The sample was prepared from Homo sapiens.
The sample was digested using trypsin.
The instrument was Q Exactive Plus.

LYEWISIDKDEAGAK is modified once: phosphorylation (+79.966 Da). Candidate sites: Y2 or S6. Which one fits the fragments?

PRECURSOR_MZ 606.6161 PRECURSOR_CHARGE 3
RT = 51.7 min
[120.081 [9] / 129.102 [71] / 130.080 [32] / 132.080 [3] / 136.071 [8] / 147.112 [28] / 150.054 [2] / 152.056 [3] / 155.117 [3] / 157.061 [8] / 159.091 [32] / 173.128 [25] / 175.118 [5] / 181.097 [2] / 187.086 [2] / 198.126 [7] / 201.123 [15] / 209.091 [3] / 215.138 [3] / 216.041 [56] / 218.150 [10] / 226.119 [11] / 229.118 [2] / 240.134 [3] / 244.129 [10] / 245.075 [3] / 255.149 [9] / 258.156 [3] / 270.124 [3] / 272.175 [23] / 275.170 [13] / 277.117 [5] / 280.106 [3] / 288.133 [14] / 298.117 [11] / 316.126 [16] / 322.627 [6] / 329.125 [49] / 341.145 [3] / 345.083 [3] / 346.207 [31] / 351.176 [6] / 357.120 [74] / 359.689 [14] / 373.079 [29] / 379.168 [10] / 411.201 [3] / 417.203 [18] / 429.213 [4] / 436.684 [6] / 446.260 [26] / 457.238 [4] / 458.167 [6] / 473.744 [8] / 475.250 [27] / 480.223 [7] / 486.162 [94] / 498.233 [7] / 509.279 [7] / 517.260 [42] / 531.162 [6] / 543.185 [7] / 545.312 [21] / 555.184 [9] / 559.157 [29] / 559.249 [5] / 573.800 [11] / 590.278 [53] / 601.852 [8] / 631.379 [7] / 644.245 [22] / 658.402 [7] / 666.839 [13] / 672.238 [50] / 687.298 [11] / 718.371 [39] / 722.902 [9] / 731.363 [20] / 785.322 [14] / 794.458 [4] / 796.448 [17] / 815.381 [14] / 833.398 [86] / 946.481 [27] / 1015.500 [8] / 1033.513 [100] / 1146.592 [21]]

Y2, not S6, is consistent with b2 at 357.120, b3 at 486.162 and y10 at 1033.513. Y2 is the site: LY[Phospho]EWISIDKDEAGAK.

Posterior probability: 0.99
Fragment assignments: {"y1-H2O": 129.102, "y1": 147.112, "imm(W)": 159.091, "y2-NH3": 201.123, "imm(Y(ph))": 216.041, "y2": 218.150, "internal-ID": 229.118, "internal-DK": 244.129, "internal-DE": 245.075, "y3": 275.170, "internal-EW-CO": 288.133, "internal-EW-H2O": 298.117, "internal-EW": 316.126, "a2": 329.125, "internal-Y[Phospho]E-CO": 345.083, "y4": 346.207, "y7-NH3 2+": 351.176, "b2": 357.120, "y7 2+": 359.689, "internal-Y[Phospho]E": 373.079, "internal-EWI-H2O": 411.201, "y8 2+": 417.203, "internal-EWI": 429.213, "y5-H2O": 457.238, "a3": 458.167, "y9 2+": 473.744, "y5": 475.250, "b3": 486.162, "y10 2+": 517.260, "internal-Y[Phospho]EW": 559.157, "y11 2+": 573.800, "y6": 590.278, "a4": 644.245, "y12 2+": 666.839, "b4": 672.238, "y7": 718.371, "y13 2+": 731.363, "b5": 785.322, "y8-H2O": 815.381, "y8": 833.398, "y9": 946.481, "y10-H2O": 1015.500, "y10": 1033.513, "y11": 1146.592}